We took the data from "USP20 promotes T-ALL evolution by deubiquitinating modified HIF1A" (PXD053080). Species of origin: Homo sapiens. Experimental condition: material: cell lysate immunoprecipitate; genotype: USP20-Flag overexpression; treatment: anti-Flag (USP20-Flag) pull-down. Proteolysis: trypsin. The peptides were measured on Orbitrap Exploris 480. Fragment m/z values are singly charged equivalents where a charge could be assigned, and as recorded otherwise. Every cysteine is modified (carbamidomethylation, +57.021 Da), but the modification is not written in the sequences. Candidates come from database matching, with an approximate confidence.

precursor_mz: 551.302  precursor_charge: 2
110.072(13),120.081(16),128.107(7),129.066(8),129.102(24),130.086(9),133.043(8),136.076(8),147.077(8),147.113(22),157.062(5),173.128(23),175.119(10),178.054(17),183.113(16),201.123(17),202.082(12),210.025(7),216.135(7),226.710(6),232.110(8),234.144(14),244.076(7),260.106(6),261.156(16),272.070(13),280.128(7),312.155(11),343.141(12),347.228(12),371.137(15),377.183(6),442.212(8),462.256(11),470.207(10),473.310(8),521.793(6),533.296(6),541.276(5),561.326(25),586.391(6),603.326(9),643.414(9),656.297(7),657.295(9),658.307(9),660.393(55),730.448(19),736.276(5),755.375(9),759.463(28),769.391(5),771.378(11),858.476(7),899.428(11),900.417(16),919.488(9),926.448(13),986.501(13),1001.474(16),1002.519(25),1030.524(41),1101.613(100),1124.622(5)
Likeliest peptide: VT[Dehydrated]CVVVDISK
Confidence: 90%
Mods: dehydration on T2; Formula: C48H84N12O15S; Calculated mass: 1100.5900 Da; Explained intensity: 34%; Bond coverage: 9 of 9; Order taken from the database: none
Peak identities: y1-H2O 129.10, y1-NH3 130.09, imm(C(cam)) 133.04, y1 147.11, b2 183.11, y2-H2O 216.14, y2 234.14, b3 343.14, y3 347.23, b4 442.21, y4 462.26, b5 541.28, y5 561.33, y6 660.39, b7 755.38, y7 759.46, y8 919.49, y9 1002.52